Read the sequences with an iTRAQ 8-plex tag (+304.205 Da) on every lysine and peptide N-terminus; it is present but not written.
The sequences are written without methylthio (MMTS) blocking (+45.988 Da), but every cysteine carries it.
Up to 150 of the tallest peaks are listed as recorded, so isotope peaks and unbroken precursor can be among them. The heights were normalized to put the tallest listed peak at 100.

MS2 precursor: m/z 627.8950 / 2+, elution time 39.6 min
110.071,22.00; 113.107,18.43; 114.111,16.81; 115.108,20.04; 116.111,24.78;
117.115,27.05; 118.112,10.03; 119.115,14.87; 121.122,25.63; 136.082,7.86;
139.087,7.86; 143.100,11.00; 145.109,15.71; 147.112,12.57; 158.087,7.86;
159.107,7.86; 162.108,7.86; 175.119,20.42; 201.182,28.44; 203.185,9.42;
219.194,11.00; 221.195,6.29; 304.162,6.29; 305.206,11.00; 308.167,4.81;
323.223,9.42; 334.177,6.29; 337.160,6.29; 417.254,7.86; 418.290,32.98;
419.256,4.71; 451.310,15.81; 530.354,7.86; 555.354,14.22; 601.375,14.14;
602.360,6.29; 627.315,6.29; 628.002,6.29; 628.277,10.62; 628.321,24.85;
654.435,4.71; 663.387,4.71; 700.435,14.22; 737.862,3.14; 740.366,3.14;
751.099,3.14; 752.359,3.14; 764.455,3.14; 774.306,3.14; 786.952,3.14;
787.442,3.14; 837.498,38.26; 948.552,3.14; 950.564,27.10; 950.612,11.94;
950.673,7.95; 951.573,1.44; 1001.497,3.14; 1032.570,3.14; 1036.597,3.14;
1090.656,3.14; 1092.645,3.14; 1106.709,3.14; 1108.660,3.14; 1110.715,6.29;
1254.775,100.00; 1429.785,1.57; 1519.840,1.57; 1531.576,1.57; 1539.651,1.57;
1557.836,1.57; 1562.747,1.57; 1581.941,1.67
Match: LHVAILER [0.98]
Modified residues: only the fixed ones; Bonds covered: 6 of 7; Protein match: Plectin (PLEC, Q15149); Protein positions: 510-517; Protein's organism: Homo sapiens
Fragment ions:
y7 837.50
b1 418.29
tag reporter 117.12
tag reporter 121.12
tag reporter 116.11
imm. H 110.07
y1 175.12
tag reporter 115.11
tag reporter 113.11
tag reporter 114.11
tag reporter 119.12
b2 555.35
y6 700.44
y5 601.38
tag reporter 118.11
y3 417.25
y2 304.16
y7(2+) 419.26
b3 654.44

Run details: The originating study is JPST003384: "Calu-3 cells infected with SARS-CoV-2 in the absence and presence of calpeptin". Derived from Homo sapiens. Experimental condition: strain: Calu-3; material: cells. The peptides come from proteins digested with trypsin. Instrument used: TripleTOF 5600.